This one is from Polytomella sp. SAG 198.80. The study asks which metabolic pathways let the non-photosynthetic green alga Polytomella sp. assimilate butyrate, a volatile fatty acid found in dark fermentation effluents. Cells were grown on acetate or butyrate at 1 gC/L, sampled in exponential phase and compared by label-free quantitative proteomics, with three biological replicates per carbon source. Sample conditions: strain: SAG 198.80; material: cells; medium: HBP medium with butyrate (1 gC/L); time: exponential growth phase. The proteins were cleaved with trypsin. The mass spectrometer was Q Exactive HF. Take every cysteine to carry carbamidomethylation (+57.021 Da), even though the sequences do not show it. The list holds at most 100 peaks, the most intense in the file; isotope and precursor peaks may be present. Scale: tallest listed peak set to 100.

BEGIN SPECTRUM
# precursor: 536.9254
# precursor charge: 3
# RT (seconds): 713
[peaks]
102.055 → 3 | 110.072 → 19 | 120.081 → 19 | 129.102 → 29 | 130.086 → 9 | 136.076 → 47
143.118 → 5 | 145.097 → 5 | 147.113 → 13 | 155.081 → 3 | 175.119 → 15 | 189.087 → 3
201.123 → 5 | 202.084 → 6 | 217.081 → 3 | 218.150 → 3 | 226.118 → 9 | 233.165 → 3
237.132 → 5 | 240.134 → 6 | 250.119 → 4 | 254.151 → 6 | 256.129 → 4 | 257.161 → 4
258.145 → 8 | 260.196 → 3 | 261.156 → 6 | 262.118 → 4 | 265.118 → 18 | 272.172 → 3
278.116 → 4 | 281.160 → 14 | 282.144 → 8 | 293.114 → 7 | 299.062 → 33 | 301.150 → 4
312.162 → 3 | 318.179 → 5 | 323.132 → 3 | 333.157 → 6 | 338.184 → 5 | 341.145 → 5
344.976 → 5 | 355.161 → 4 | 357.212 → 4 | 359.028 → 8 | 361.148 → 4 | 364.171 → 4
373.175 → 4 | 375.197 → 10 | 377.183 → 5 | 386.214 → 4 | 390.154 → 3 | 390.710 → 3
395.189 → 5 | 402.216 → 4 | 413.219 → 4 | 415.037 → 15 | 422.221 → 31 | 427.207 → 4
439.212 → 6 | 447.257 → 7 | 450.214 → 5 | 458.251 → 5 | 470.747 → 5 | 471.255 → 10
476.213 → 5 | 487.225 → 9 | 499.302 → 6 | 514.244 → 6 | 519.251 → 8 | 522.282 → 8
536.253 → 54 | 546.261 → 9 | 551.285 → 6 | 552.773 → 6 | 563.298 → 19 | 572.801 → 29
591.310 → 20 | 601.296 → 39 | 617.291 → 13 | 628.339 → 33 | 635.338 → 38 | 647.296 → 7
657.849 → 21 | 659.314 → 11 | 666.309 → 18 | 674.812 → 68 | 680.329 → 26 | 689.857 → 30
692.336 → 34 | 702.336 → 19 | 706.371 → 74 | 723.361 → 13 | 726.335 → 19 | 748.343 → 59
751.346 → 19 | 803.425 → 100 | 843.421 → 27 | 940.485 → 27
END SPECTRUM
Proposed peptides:
#1 YENYVHPSSTIGNK: secure
PTMs: none | Theoretical neutral mass: 1607.7580 Da | Precursor mass error: -2.2 ppm | Explained intensity: 35%
Peak annotations: [(147.113, "y1"), (261.156, "y2"), (318.179, "y3"), (706.371, "y7"), (803.425, "y8"), (402.216, "y8^2+"), (940.485, "y9"), (470.747, "y9^2+"), (723.361, "y13^2+"), (293.114, "b2"), (674.812, "b12^2+"), (129.102, "y1-18"), (130.086, "y1-17"), (301.150, "y3-17"), (258.145, "y5-17^2+"), (666.309, "b12-17^2+"), (265.118, "a2"), (373.175, "internal-PSST"), (377.183, "internal-NYV"), (514.244, "internal-NYVH"), (102.055, "imm. E"), (110.072, "imm. H"), (136.076, "imm. Y")]